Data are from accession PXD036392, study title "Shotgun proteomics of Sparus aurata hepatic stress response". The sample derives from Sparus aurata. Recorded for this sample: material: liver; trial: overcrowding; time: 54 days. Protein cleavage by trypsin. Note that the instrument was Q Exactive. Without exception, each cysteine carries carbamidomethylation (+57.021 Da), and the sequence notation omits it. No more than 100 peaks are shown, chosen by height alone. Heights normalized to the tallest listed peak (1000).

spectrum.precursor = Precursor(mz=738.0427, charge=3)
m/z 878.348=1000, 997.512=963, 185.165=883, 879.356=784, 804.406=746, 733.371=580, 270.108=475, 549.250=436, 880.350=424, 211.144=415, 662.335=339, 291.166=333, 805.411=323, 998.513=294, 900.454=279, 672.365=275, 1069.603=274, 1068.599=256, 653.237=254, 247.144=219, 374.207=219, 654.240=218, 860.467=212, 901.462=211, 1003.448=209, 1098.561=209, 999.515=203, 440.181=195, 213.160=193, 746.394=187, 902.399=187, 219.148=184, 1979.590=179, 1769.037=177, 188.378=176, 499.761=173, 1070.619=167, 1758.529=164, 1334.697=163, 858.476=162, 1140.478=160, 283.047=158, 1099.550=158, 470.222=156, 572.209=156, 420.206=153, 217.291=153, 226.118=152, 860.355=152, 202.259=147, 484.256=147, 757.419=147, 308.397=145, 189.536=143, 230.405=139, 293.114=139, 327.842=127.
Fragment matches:
- y7, 672.365
- y9, 900.454
- y10, 997.512
- y11, 1098.561
- y13, 1334.697
- b2, 213.160
- a2, 185.165
- y9 isotope, 901.462
- y10 isotope, 998.513
- y10 2nd isotope, 999.515
Peptide call: VIEYEMLHVTPPMGPNSAVK
Chance of being right: 0.90
Backbone bonds with an ion: 6 of 19 | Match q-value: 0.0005 | Order taken from the database: V1-I2, E3-L7, H8-V9, P12-M13, G14-K20